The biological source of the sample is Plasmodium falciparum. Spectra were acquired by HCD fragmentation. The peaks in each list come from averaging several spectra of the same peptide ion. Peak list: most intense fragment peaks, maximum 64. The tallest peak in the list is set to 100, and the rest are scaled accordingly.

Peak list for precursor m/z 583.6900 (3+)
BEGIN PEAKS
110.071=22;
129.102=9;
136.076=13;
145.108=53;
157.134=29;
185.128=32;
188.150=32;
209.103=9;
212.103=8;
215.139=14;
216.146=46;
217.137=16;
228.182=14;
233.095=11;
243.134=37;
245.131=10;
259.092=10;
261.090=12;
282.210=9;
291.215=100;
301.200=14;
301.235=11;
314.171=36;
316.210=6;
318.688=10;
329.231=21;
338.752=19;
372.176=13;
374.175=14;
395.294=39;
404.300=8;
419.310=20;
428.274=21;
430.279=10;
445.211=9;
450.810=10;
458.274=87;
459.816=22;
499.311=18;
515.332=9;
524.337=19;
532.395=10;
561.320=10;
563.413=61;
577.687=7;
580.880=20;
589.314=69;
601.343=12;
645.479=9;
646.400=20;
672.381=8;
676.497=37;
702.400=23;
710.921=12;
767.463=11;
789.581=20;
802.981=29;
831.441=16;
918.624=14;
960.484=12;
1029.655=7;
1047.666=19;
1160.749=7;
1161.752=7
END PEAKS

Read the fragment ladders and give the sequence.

Since the precursor at m/z 583.6900 has charge 3+, its neutral mass is 1748.048 Da.

y fragments, read from the C-terminus, starting with one water and one proton (19.018):
y1 291.215: +272.197 = K(+144.10)
y2 563.413: +272.198 = K(+144.10)
y3 676.497: +113.084 = L/I
y4 789.581: +113.084 = L/I
y5 918.624: +129.043 = E
y6 1047.666: +129.042 = E
y7 1160.749: +113.083 = L/I
Difference between MH+ and the last y ion: 588.31 = residues not identified by this step

b series, read from the N-terminus, starting from a proton (1.007):
b1 216.146: +215.139 = A with the terminal +144.10
b2 329.231: +113.085 = L/I
b3 458.274: +129.043 = E
b4 589.314: +131.040 = M
b5 702.400: +113.086 = L/I
b6 831.441: +129.041 = E
b7 960.484: +129.043 = E

[+144.1021]-ALEMIEELLK[+144.1021]K[+144.1021] is the matched peptide, and its calculated mass is 1748.048 Da. Caveat: nothing in these steps tells L from I.

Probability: 99%
Assigned peaks: 291.215 is y1, 563.413 is y2, 282.210 is y2^2, 676.497 is y3, 338.752 is y3^2, 789.581 is y4, 395.294 is y4^2, 918.624 is y5, 459.816 is y5^2, 1047.666 is y6, 524.337 is y6^2, 1160.749 is y7, 580.880 is y7^2, 646.400 is y8^2, 710.921 is y9^2, 767.463 is y10^2, 216.146 is b1, 329.231 is b2, 458.274 is b3, 589.314 is b4, 702.400 is b5, 831.441 is b6, 960.484 is b7, 450.810 is y5-H2O^2, 1029.655 is y6-H2O, 515.332 is y6-H2O^2, 188.150 is a1, 301.235 is a2, 430.279 is a3, 561.320 is a4, 577.687 is precursor-H2O^3, 215.139 is int LE-CO, 217.137 is int MI-CO, 233.095 is int EM-CO, 243.134 is int LE, 245.131 is int MI, 259.092 is int EE, 261.090 is int EM, 372.176 is int IEE, 374.175 is int LEM, 145.108 is cleaved tag, 1161.752 is y7 13C